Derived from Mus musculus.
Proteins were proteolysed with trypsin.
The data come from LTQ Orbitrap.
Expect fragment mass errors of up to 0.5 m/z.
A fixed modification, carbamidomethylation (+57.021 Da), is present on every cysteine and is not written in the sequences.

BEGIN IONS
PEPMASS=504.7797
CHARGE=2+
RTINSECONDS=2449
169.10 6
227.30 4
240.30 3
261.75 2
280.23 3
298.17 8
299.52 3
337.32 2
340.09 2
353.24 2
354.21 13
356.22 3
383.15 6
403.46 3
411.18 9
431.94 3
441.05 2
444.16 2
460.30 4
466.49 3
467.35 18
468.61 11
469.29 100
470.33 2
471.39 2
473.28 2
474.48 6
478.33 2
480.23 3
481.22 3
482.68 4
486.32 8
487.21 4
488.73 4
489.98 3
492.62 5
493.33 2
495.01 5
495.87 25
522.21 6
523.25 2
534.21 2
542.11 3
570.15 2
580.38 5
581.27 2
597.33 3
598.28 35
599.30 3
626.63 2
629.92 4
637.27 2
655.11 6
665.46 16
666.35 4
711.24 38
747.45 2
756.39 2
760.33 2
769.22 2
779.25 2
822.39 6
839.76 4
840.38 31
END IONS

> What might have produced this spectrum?
APEIMLNSK(+6.02)
Reliability: confident

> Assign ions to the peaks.
354.21 (y3), 467.35 (y4), 598.28 (y5), 711.24 (y6), 840.38 (y7), 469.29 (y8 2+), 169.10 (b2), 298.17 (b3), 411.18 (b4), 580.38 (y5-H2O), 822.39 (y7-H2O), 637.27 (b6-H2O), 383.15 (a4), 495.87 (precursor-H2O 2+), 599.30 (y5 isotope)

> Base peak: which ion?
The ion observed at m/z 469.29 is y8 2+. It represents the last 8 residues (PEIMLNSK), charge 2+.

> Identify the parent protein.
Mitogen-activated protein kinase 1 (Mapk1, P63085), residues 193 to 201; the same sequence is also encoded elsewhere (other genes: 2).

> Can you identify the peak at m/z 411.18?
It is b4 at m/z 411.18: the first 4 residues (APEI), charge 1+.

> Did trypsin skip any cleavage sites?
No, none.